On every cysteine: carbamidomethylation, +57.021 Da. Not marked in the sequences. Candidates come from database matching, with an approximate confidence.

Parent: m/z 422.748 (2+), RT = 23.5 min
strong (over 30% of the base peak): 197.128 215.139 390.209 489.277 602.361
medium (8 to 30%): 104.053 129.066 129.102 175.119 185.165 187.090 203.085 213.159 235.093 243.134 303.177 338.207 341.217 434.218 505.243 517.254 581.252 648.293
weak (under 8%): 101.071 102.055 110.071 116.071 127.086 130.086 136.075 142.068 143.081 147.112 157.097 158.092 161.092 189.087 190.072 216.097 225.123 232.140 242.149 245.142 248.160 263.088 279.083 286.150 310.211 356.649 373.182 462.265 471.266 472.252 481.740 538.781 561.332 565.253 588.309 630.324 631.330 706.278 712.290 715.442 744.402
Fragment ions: 175.119: y1 +R, 303.177: y2 +Q, 390.209: y3 +S, 489.277: y4 +V, 245.142: y4++, 602.361: y5 +I, 715.442: y6 +I, 243.134: b2 +EI, 158.092: y1-NH3, 286.150: y2-NH3, 373.182: y3-NH3, 471.266: y4-H2O, 472.252: y4-NH3, 225.123: b2-H2O, 338.207: b3-H2O, 102.055: a1, 215.139: a2, 185.165: int(IV-CO), 213.159: int(IV), 216.097: int(SQ), 101.071: Imm-Q
Matches:
#1 EIIVSQR: very strong
Monoisotopic mass: 843.4814 Da; Intensity explained: 61%; Bond coverage: 6 of 6; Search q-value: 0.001; Measured neutral mass: 843.481 Da; Residues the ladder does not order: none

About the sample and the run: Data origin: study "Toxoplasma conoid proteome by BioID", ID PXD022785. organism=Toxoplasma gondii RH. Experimental condition: strain: RH Δku80 TATi; material: tachyzoites; treatment: biotin; dose: 150 µM; time: 24 h; medium: ED1 medium in human foreskin fibroblasts; extract: streptavidin pulldown. The sample was digested using trypsin. Spectra from Q Exactive.